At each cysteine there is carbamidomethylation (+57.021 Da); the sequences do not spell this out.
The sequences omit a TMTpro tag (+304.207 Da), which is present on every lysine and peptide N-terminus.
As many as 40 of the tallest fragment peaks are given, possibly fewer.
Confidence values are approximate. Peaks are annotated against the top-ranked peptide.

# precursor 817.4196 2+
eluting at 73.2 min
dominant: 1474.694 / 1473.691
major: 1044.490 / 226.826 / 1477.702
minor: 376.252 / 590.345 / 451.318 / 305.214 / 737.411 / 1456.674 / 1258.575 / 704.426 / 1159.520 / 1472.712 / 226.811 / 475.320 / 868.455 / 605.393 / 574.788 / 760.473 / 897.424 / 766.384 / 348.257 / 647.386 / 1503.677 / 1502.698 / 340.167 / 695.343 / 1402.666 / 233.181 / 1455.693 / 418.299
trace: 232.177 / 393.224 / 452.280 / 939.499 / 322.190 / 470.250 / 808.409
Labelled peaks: y2 (322.190); y3 (393.224); y6 (695.343); y7 (766.384); y8 (897.424); y9 (1044.490); y10 (1159.520); y11 (1258.575); b1 (376.252); b2 (475.320); b3 (590.345); b4 (737.411); b5 (868.455); b6 (939.499); a1 (348.257); parent-H2O²⁺ (808.409); cleaved tag (305.214)
Best hit: AVDFMASSQAFR
Certainty: high, 99%
Elemental formula: C66[13C]7H113N17[15N]2O21S; Theoretical neutral mass: 1632.8255 Da; Intensity explained: 34%

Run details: Proteins were digested with trypsin. What were the spectra measured on? Orbitrap Fusion Lumos.